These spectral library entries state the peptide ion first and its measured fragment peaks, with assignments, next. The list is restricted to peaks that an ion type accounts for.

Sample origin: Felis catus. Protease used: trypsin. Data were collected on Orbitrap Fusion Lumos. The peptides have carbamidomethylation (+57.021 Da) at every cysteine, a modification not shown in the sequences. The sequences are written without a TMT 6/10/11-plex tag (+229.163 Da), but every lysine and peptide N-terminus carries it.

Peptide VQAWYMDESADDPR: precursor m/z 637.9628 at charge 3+
102.055,5 <immonium E>
104.052,6 <immonium M>
136.075,42 <immonium Y>
159.091,19 <immonium W>
175.119,12 <y1>
217.081,6 <int(ES)>
230.170,32 <tag ion>
255.145,5 <y2-NH3>
272.171,100 <y2>
301.244,4 <a1>
329.239,6 <b1>
457.296,17 <b2>
500.339,4 <a3>
528.333,44 <b3>
660.294,8 <y6>
686.417,10 <a4>
714.412,45 <b4>
789.336,5 <y7>
849.485,5 <a5>
877.474,19 <b5>
904.365,8 <y8>
1035.402,4 <y9>
Chance of being right: 0.99

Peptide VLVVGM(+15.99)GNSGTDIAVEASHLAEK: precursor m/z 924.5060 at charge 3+
110.071,20 <immonium H>
171.113,6 <int(AV)>
229.118,8 <int(DI)>
230.170,55 <tag ion>
300.154,8 <int(DIA)>
301.244,11 <a1>
329.238,27 <b1>
371.193,10 <int(AVEA)>
376.275,39 <y1>
413.752,16 <y5²⁺>
442.322,36 <b2>
505.317,30 <y2>
513.396,8 <a3>
541.391,49 <b3>
576.354,100 <y3>
606.847,8 <y9²⁺>
640.459,41 <b4>
689.438,65 <y4>
697.480,13 <b5>
698.903,8 <y11²⁺>
826.499,28 <y5>
844.515,22 <b6>
901.535,8 <b7>
903.169,21 <parent-CH4SO³⁺>
913.527,39 <y6>
951.581,11 <b8-CH4SO>
984.566,35 <y7>
1015.579,15 <b8>
1113.609,45 <y8>
1212.671,20 <y9>
1283.710,26 <y10>
1311.704,16 <b12-CH4SO>
1375.708,19 <b12>
1424.788,9 <b13-CH4SO>
Chance of being right: 0.99

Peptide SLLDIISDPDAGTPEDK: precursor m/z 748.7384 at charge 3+
185.091,5 <int(DP-CO)>
199.107,4 <int(TP)>
201.123,5 <int(IS)>
213.086,32 <int(DP)>
227.102,4 <int(PE)>
230.169,27 <tag ion>
284.123,11 <int(PDA)>
317.201,7 <b1>
328.113,6 <int(DPD)>
341.146,6 <int(PDAG)>
359.202,28 <y4²⁺>
376.275,36 <y1>
400.720,4 <y5-H2O²⁺>
429.231,6 <y6-H2O²⁺>
430.285,11 <b2>
442.191,6 <int(PDAGT)>
491.302,26 <y2>
543.369,10 <b3>
570.789,9 <y9-H2O²⁺>
620.344,25 <y3>
658.396,90 <b4>
717.396,100 <y4>
743.485,5 <a5>
771.479,73 <b5>
818.437,5 <y5>
857.454,8 <y6-H2O>
875.466,17 <y6>
884.562,30 <b6>
928.488,6 <y7-H2O>
946.500,5 <y7>
953.582,4 <b7-H2O>
971.594,11 <b7>
1068.616,8 <b8-H2O>
1086.621,50 <b8>
1140.565,7 <y9-H2O>
1158.572,7 <y9>
1298.696,5 <b10>
Chance of being right: 0.99